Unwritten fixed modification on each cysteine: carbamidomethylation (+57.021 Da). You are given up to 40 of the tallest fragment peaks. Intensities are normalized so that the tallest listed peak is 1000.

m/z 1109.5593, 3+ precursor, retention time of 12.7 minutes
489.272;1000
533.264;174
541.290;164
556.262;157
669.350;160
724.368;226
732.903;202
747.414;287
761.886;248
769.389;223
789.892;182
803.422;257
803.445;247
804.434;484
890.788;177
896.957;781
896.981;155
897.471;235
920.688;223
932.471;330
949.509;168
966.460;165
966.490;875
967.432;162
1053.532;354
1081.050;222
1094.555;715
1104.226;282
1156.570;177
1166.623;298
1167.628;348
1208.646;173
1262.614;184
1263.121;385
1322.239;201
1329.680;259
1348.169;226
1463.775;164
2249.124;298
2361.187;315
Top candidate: ITPTQQQQQIQLDAQAAQQLQYGGTVGTVGR (confidence 90%)
Modified residues: none
Formula: C141H232N44O49
Mass error: -13.6 ppm
Matched intensity: 45%
Backbone bonds with an ion: 10 of 30
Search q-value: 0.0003
Protein: Toll-interacting protein (Tollip, Q9QZ06)
Protein's organism: Mus musculus
Observed mass: 3325.656 Da
Residues the ladder does not order: I1-Q5, Q11-Q15, Q18-L20, G23-V26, G27-R31
Identified fragments:
y(5) 489.272
y(10) 966.490
y(11) 1094.555
b(9) 1053.532
b(10) iso1 1167.628
b(21) 2361.187
b(10) 1166.623
y(25)++ 1329.680
y(16)++ 803.422
y(9) 803.445
y(21)++ 1081.050
b(5) 541.290
y(14) 1463.775
b(6) 669.350

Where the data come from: The sample material stems from Mus musculus. Digestion was done with trypsin. Spectrometer: timsTOF Pro.